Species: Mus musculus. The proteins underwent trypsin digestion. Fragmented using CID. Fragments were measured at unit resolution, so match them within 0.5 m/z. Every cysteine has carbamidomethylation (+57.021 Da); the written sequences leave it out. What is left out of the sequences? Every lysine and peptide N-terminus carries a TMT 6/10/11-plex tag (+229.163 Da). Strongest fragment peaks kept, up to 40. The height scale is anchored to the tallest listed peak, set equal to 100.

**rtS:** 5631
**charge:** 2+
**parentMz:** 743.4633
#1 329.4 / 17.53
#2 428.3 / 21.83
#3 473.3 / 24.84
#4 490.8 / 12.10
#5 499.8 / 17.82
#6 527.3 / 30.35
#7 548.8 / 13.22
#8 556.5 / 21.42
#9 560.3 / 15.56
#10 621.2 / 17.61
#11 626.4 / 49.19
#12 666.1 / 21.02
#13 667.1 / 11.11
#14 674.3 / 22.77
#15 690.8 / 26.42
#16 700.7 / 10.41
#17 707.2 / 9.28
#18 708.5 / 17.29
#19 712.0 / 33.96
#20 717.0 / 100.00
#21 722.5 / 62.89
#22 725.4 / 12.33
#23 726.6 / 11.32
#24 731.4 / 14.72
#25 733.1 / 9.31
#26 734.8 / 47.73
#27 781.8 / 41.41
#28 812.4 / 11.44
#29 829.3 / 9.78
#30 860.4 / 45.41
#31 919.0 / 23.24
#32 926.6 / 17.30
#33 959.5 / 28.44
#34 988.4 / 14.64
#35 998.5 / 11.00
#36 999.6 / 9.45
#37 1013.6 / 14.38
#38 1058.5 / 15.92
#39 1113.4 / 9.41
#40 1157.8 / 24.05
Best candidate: VVVVWNSPK
P(correct): 0.99
Modifications: only the fixed ones; Formula: C65[13C]8H118N14[15N]2O16; Theoretical neutral mass: 1484.9121 Da; Share of listed intensity explained: 42%; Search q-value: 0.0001; Protein match: Exostosin-like 3 (Extl3, Q9WVL6); Precursor neutral mass: 1484.912 Da
Peak annotations: 329.4 is b1; 428.3 is b2; 473.3 is y2; 527.3 is b3; 560.3 is y3; 626.4 is b4; 674.3 is y4; 734.8 is precursor-18^2; 812.4 is b5; 860.4 is y5; 926.6 is b6; 959.5 is y6; 1013.6 is b7; 1058.5 is y7; 1157.8 is y8